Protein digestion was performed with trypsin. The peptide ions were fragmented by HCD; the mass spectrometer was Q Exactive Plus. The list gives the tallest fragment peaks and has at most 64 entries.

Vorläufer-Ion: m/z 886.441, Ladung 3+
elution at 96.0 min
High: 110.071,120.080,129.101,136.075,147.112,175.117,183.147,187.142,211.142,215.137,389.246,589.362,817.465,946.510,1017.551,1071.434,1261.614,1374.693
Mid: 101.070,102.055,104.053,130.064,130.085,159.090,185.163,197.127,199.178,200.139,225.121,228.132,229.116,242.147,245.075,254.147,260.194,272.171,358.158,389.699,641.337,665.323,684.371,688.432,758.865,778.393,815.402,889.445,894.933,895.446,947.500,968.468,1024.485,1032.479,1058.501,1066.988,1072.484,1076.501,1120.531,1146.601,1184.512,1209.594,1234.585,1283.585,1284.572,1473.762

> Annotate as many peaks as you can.
y1+ +K: 147.112
y2+ +K(+114.04): 389.246
y4+ +SI: 589.362
y5+ +V: 688.432
y6+ +E: 817.465
y7+ +E: 946.510
y8+ +A: 1017.551
y9+ +E: 1146.601
y10+ +D: 1261.614
y11+ +L: 1374.693
y12+ +V: 1473.762
b2+ +IT: 215.137
b9+: 1071.434
b10+ +L: 1184.512
b11+ +V: 1283.585
y1-H2O+: 129.101
y1-NH3+: 130.085
b2-H2O+: 197.127
b3-H2O+: 254.147
a2+: 187.142
int NL-CO: 200.139
int NL: 228.132
int LD: 229.116
int DE: 245.075
int LDE: 358.158
E immonium: 102.055
M immonium: 104.053
F immonium: 120.080
Y immonium: 136.075

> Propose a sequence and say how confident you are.
ITGFDEYMNLVLDEAEEVSIK(+114.04)K
Confidence in the match: 0.99

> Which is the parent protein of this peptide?
Diacylglycerol kinase (AT9943_LOCUS17115, A0A7G2F795), residues 512 to 533; number of other genes with the same peptide: 4.

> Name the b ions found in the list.
b2, b9, b10 and b11.

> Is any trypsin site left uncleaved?
None were missed.

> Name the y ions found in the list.
y1, y2, y4, y5, y6, y7, y8, y9, y10, y11 and y12.